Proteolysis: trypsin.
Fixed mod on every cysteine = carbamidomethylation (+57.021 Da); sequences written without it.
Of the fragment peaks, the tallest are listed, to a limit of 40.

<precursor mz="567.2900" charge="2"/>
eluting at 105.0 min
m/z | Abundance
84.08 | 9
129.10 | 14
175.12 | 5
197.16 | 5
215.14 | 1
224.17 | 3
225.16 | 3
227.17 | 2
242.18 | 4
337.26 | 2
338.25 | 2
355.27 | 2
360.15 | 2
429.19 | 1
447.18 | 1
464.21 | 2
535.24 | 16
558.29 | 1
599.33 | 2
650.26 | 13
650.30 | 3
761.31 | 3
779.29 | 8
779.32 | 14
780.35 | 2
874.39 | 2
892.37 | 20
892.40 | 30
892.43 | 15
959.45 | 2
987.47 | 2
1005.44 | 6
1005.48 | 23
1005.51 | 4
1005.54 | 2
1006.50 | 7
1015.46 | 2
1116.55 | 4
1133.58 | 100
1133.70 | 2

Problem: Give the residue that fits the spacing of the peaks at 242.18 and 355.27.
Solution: It works out to 113.09, which fits leucine or isoleucine (L/I) (residue mass 113.08).

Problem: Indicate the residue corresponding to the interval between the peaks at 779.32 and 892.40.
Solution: The difference is 113.08, which corresponds to leucine or isoleucine (L/I), residue mass 113.08.

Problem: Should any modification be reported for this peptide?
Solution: No reportable modification.

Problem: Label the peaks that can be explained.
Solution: 175.12 (y(1) +R); 464.21 (y(4) +SSD); 535.24 (y(5) +A); 650.26 (y(6) +D); 779.32 (y(7) +E); 892.40 (y(8) +L); 1005.48 (y(9) +L); 242.18 (b(2) +KL); 355.27 (b(3) +L); 599.33 (b(5) +ED); 959.45 (b(9)); 360.15 (y(3)-NH3); 447.18 (y(4)-NH3); 761.31 (y(7)-H2O); 874.39 (y(8)-H2O); 987.47 (y(9)-H2O); 224.17 (b(2)-H2O); 225.16 (b(2)-NH3); 337.26 (b(3)-H2O); 338.25 (b(3)-NH3); 558.29 (p-H2O(2+)); 1133.58 (p)

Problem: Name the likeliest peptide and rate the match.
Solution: KLLEDASSDR (confidence 99%)

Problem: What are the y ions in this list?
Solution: y1, y4, y5, y6, y7, y8 and y9.

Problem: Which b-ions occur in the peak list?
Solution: b2, b3, b5 and b9.

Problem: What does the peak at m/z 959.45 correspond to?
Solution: m/z 959.45 is labelled b(9), which refers to the first 9 residues (KLLEDASSD), charge 1+.

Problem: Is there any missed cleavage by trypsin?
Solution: n = 1; after K1.